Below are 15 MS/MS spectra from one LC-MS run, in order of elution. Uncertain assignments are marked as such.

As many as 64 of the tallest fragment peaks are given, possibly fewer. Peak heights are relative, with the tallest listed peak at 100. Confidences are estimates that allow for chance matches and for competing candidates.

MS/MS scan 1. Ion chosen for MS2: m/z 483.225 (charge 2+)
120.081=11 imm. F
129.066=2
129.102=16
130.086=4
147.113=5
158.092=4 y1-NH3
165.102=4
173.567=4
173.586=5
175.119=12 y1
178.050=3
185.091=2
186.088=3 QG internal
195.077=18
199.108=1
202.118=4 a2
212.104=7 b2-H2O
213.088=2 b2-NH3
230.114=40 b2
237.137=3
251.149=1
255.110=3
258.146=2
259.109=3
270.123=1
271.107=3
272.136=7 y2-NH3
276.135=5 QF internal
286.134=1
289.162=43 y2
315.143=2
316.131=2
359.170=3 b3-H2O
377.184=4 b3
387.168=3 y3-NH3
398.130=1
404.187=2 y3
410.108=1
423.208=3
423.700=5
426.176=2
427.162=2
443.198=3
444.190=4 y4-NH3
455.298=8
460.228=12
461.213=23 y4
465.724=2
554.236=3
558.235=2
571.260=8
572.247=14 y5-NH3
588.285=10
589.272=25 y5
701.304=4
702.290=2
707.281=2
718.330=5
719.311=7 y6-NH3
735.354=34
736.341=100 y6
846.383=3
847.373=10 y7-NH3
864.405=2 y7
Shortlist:
* TQFQGN(deam)NR (0.99)
Matched intensity: 63%

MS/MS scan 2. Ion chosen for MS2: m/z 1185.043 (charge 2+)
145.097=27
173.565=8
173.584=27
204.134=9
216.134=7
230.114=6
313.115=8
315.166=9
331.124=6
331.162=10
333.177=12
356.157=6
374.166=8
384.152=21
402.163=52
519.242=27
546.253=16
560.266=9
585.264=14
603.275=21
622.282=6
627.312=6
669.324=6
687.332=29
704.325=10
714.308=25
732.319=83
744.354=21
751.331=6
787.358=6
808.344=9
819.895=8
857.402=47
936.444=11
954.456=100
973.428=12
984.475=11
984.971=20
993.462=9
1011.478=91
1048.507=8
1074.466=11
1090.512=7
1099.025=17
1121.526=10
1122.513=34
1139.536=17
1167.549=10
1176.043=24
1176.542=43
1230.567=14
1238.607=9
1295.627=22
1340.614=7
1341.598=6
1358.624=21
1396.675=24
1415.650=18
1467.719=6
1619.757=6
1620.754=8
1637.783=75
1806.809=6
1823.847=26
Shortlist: not identified

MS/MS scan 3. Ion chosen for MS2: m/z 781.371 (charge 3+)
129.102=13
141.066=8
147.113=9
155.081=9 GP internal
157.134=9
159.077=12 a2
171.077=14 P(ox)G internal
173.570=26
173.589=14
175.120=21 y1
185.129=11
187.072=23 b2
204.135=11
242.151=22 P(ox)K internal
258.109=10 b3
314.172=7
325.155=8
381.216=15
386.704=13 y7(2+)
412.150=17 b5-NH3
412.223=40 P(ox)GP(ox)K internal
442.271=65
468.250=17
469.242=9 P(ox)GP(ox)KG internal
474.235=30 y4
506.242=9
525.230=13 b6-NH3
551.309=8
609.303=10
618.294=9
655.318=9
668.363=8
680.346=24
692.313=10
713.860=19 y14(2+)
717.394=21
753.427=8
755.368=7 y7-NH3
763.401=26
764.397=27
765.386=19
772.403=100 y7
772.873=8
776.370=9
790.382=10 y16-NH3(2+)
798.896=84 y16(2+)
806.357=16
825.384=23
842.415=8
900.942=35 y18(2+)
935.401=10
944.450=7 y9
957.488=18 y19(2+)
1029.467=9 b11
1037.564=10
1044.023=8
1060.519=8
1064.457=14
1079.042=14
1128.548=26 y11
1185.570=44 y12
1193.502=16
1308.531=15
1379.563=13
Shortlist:
* GEAGNIGFP(ox)GP(ox)KGPSGDP(ox)GKP(ox)GER (0.75)

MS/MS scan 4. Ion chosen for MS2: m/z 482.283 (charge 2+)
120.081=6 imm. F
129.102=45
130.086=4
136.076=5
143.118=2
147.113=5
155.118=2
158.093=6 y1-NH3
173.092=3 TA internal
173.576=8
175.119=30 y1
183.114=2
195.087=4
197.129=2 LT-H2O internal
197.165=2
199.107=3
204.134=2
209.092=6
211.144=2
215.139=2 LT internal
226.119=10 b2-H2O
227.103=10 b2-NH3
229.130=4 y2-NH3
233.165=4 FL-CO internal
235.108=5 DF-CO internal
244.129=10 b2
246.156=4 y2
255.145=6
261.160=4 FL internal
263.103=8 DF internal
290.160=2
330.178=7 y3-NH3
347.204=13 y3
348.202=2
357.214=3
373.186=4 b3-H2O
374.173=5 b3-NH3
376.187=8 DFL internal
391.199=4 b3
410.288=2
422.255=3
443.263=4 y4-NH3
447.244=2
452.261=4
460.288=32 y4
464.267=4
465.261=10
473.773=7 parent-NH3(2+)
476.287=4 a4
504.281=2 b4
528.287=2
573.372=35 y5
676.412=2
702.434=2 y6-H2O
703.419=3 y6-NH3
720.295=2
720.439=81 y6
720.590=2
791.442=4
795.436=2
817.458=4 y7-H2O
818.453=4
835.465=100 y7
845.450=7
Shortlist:
* KDFLLTAR (0.99)
Matched intensity: 73%
Termini: one end was not made by the enzyme

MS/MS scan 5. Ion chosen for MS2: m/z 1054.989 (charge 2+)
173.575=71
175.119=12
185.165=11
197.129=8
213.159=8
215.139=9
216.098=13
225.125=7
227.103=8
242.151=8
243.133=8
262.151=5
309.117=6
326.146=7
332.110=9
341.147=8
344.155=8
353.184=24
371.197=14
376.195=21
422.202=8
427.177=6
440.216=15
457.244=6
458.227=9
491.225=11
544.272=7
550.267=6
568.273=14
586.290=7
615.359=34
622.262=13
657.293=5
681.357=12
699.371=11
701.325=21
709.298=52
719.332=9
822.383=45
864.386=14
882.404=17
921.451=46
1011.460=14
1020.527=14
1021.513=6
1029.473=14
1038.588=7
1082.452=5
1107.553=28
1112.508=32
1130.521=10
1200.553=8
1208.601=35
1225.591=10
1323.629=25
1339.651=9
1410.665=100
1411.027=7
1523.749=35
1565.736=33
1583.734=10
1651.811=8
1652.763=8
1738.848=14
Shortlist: not identified

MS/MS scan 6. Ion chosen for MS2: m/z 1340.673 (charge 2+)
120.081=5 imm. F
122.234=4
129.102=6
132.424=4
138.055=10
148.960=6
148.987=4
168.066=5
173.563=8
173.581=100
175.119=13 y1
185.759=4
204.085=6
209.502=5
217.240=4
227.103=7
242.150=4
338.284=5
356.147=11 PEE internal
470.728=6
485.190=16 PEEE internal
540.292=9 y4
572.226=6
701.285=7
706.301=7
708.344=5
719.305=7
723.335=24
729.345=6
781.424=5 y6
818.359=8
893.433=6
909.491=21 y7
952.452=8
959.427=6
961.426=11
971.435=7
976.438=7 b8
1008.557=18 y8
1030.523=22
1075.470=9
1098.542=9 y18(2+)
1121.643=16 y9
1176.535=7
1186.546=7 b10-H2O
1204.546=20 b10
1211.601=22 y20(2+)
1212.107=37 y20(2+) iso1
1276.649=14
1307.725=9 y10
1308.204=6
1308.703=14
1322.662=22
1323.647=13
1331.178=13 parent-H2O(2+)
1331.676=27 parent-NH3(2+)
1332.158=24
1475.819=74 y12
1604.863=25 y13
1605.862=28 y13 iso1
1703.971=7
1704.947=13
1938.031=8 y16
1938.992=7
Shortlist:
* EKPEEESFVEPAWLVQLQHVER with an M+1 precursor (0.99)
Matched intensity: 47%

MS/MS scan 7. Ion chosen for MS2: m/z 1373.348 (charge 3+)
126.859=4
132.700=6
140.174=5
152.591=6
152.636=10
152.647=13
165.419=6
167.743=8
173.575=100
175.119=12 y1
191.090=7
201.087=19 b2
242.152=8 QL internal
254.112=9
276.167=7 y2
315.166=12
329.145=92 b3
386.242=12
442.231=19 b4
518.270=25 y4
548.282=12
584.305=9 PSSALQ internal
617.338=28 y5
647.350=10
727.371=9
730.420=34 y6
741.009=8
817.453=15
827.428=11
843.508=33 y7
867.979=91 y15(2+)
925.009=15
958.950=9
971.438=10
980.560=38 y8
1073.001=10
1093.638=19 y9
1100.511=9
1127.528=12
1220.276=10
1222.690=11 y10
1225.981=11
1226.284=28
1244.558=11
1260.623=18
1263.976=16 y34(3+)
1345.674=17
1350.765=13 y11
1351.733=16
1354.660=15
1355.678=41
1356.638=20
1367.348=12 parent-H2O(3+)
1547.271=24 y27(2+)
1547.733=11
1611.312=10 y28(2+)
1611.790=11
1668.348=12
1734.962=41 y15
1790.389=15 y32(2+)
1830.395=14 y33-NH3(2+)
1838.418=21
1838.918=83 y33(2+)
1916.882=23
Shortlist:
* AEQLPSSALQGSEQREDQ(deam)DEALPSSIQELHLLVQNTR (0.35)
* AEQLPSSALQGSEQ(deam)REDQDEALPSSIQELHLLVQNTR (0.30)
* AEQLPSSALQGSEQR(cit)EDQDEALPSSIQELHLLVQNTR (0.10)

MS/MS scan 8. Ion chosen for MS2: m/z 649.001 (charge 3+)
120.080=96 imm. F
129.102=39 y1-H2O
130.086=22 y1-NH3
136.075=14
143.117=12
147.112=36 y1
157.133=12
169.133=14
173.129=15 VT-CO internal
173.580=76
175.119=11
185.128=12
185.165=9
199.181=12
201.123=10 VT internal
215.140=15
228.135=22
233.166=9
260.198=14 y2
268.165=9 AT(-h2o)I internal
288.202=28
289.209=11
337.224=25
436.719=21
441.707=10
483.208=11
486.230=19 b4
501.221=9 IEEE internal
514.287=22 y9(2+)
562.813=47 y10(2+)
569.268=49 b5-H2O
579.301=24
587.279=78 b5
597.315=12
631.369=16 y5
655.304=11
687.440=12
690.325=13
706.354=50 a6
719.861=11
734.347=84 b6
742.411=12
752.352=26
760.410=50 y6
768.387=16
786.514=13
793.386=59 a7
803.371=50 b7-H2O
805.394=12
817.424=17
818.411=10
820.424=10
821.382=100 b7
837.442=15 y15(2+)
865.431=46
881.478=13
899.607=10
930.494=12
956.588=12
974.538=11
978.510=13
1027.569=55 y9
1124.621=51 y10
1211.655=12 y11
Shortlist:
* DRDVTFSPAT(-h2o)IEEELIK (0.80)

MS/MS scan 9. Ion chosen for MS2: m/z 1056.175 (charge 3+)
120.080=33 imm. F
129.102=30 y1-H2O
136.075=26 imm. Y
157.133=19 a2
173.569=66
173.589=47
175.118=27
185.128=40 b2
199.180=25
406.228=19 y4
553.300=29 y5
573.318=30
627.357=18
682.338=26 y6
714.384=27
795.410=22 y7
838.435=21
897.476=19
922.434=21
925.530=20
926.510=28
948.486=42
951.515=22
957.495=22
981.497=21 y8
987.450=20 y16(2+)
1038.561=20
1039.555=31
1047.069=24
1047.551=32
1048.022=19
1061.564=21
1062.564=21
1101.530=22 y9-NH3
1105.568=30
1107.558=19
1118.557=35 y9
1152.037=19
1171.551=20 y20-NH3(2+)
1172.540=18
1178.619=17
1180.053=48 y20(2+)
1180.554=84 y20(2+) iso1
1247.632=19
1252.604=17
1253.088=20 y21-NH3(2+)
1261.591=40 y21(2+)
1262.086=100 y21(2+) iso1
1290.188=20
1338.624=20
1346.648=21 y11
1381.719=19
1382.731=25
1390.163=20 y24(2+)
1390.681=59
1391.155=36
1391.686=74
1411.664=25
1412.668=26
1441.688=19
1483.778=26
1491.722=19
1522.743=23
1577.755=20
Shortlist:
* IATTSGLYGTNLMEHTEIDHWLEFSATK with an M+1 precursor (0.90)
Matched intensity: 38%

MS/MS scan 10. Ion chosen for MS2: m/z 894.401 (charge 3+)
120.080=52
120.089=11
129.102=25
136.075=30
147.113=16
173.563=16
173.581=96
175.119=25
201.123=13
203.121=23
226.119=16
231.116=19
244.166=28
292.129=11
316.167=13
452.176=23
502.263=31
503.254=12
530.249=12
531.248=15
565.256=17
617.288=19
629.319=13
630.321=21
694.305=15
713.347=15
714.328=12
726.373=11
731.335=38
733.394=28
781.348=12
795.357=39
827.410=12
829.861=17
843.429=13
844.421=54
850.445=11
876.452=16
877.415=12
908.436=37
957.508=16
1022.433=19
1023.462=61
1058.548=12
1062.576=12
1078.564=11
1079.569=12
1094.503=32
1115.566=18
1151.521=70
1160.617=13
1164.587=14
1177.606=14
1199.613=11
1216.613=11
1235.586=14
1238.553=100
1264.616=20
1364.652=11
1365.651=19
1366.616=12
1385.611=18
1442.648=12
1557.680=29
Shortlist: none found

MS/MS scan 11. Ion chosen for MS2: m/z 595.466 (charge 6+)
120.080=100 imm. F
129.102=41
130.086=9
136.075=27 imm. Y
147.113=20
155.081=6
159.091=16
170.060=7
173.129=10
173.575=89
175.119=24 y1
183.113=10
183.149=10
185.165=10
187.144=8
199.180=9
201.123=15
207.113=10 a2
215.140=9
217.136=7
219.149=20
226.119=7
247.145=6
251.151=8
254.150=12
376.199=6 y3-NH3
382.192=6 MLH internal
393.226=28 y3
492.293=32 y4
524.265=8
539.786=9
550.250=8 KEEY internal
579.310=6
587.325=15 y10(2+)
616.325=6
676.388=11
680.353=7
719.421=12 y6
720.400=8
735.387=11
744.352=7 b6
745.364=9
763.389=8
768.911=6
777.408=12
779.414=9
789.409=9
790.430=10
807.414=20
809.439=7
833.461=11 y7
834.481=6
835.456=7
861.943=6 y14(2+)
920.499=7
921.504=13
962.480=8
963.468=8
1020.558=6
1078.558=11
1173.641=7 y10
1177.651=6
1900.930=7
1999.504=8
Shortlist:
* FSQMLHPIFEEASDVIKEEYPDKNQVVFAR with an M+1 precursor (0.90)
Matched intensity: 34%

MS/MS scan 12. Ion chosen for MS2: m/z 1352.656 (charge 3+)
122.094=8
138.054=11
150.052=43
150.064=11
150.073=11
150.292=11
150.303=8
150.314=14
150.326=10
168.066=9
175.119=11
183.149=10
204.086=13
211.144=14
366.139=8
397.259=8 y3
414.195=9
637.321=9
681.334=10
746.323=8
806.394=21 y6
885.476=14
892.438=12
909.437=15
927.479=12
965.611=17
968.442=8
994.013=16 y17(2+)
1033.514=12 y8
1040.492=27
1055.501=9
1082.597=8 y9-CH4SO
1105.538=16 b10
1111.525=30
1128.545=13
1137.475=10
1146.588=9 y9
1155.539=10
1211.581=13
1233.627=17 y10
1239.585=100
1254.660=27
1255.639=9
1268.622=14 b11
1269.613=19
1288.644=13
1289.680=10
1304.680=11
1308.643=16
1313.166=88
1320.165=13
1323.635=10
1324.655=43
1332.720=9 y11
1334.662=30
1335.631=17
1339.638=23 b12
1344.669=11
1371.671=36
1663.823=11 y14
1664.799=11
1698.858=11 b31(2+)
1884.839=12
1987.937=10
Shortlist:
* VNPSQTHNNLYAWGQETGAPILTDDVSLQVFM(ox)DHLK with an M+1 precursor (0.90)
Matched intensity: 16%

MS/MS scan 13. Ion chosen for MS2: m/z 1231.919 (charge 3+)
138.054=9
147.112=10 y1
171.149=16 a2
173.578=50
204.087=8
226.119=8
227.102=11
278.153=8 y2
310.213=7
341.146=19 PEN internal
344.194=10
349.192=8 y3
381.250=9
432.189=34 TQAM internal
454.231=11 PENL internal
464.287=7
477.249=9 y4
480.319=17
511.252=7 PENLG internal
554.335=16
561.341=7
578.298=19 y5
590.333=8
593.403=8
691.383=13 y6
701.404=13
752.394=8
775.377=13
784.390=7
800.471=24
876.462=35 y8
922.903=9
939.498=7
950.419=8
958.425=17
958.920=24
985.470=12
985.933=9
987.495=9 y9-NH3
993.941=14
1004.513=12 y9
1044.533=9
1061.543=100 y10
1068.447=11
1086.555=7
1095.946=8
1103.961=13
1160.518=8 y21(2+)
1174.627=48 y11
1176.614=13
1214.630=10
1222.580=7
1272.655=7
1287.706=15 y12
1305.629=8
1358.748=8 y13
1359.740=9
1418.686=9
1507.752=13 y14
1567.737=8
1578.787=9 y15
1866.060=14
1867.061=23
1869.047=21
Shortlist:
* VVPENLGLQEGTHELC(triox)YNAAC(mmts)ALIGQGQLTQAMK (0.30)

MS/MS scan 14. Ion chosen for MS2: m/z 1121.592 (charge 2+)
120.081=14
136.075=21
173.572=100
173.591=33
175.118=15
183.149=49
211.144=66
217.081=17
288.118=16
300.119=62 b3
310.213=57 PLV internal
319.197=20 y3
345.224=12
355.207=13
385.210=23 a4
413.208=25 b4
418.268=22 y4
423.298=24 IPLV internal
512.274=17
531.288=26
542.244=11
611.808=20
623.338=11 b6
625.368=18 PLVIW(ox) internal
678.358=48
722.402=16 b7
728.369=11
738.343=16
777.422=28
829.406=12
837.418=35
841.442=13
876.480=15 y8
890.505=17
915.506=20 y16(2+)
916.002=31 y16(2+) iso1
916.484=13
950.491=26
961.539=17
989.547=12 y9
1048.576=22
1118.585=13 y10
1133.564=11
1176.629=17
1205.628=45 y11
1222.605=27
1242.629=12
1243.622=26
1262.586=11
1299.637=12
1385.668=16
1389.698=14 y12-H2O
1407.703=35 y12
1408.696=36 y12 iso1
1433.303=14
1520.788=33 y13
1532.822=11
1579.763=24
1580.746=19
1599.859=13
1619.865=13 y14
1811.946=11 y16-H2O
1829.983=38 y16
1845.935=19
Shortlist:
* SDPIPLVIW(ox)SEIEDTIVATK (0.90)
Matched intensity: 39%

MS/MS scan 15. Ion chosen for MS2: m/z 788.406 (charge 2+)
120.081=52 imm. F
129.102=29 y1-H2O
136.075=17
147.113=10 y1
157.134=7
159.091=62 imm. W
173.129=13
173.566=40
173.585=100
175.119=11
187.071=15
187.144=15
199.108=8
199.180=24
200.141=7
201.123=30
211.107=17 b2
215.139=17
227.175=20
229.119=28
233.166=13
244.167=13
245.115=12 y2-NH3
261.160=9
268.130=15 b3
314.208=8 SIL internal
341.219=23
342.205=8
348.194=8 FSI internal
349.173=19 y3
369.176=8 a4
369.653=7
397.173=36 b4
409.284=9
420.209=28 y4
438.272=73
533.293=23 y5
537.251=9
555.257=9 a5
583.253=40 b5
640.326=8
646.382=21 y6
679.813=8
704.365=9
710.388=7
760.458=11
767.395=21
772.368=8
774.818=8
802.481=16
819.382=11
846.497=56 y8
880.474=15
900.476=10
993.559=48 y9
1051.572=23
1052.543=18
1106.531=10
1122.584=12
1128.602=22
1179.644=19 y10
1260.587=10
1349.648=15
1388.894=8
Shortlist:
* IN(-nh3)GEWFSILLASDK (0.75)

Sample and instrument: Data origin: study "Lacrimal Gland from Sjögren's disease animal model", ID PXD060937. Species: Mus musculus. Sample details: material: lacrimal gland; strain: BALB/c; health: healthy control; time: 38 weeks of age; extract: urea lysate, S-Trap tryptic digest. Protein cleavage by trypsin. Fragmentation: HCD; instrument: Orbitrap Fusion ETD.